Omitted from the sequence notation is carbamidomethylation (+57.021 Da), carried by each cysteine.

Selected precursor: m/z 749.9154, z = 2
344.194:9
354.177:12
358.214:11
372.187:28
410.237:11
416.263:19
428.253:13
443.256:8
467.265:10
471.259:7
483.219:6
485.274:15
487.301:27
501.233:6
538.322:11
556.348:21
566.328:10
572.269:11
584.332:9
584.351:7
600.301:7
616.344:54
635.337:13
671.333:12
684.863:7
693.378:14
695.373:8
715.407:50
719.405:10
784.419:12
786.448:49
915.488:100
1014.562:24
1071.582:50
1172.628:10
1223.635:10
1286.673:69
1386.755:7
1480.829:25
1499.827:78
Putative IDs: {"IVGGTGVEAVEAIQR": 0.99}
Calculated monoisotopic mass: 1497.8151 Da | Error: +0.8 ppm | Share of listed intensity explained: 66% | From protein: Two-component receiver domain protein (CCNA_02659, A0A0H3C9M1) | Position in protein: 62-76 | Neutral mass: 1497.816 Da | Residues the ladder does not order: I13-R15
Assigned peaks:
344.194:9 [n/a]
354.177:12 [n/a]
358.214:11 [n/a]
372.187:28 [n/a]
410.237:11 [b5-H2O]
416.263:19 [y3]
428.253:13 [b5]
443.256:8 [n/a]
467.265:10 [b6-H2O]
471.259:7 [n/a]
483.219:6 [n/a]
485.274:15 [b6]
487.301:27 [y4]
501.233:6 [n/a]
538.322:11 [n/a]
556.348:21 [n/a]
566.328:10 [b7-H2O]
572.269:11 [n/a]
584.332:9 [n/a]
584.351:7 [n/a]
600.301:7 [n/a]
616.344:54 [y5]
635.337:13 [y13-NH3²⁺]
671.333:12 [n/a]
684.863:7 [y14-NH3²⁺]
693.378:14 [y14²⁺]
695.373:8 [b8-H2O]
715.407:50 [y6]
719.405:10 [n/a]
784.419:12 [b9]
786.448:49 [y7]
915.488:100 [y8]
1014.562:24 [y9]
1071.582:50 [y10]
1172.628:10 [y11]
1223.635:10 [n/a]
1286.673:69 [y13]
1386.755:7 [n/a]
1480.829:25 [n/a]
1499.827:78 [n/a]

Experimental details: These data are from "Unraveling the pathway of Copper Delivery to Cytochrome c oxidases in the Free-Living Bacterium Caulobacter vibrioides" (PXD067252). The sample material stems from Caulobacter vibrioides NA1000. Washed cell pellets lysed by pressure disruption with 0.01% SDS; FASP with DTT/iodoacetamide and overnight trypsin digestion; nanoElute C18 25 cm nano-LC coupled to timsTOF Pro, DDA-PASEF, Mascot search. The peptides result from digestion with trypsin. Note that the instrument was timsTOF Pro.